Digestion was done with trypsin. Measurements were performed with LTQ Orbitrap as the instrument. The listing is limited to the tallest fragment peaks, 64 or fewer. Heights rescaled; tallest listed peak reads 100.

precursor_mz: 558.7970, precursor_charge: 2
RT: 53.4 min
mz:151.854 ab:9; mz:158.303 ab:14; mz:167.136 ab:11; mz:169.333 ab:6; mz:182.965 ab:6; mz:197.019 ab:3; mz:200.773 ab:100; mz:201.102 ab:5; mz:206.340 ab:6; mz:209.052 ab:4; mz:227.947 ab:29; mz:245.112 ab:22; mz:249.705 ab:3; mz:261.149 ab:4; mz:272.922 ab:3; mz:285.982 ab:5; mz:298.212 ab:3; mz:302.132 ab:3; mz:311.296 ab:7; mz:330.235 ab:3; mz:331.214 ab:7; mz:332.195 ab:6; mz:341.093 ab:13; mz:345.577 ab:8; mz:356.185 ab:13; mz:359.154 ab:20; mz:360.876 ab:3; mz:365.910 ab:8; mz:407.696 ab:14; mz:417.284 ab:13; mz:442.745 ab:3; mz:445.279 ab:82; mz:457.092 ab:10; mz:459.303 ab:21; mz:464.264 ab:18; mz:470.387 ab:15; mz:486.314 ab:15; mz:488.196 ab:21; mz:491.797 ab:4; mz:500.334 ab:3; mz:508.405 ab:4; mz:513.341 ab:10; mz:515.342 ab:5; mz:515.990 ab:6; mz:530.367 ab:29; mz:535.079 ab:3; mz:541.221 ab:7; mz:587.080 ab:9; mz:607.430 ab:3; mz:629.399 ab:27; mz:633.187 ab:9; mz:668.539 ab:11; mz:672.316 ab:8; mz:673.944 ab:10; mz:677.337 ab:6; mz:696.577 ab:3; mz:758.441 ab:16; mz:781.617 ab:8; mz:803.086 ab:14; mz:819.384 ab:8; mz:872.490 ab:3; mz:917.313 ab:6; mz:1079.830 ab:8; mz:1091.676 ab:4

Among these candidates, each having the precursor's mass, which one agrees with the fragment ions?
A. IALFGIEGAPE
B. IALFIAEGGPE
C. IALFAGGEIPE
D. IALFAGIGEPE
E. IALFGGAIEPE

Option: B; peptide: IALFIAEGGPE. Compare the matched b and y ions: 6 for A, 11 for B, 6 for C, 6 for D and 6 for E.

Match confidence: firm
Marked peaks: 245.11 [y2], 302.13 [y3], 359.15 [y4], 488.20 [y5], 672.32 [y7], 819.38 [y8], 298.21 [b3], 445.28 [b4], 629.40 [b6], 758.44 [b7], 872.49 [b9], 541.22 [y6-H2O], 417.28 [a4], 332.20 [internal ALF]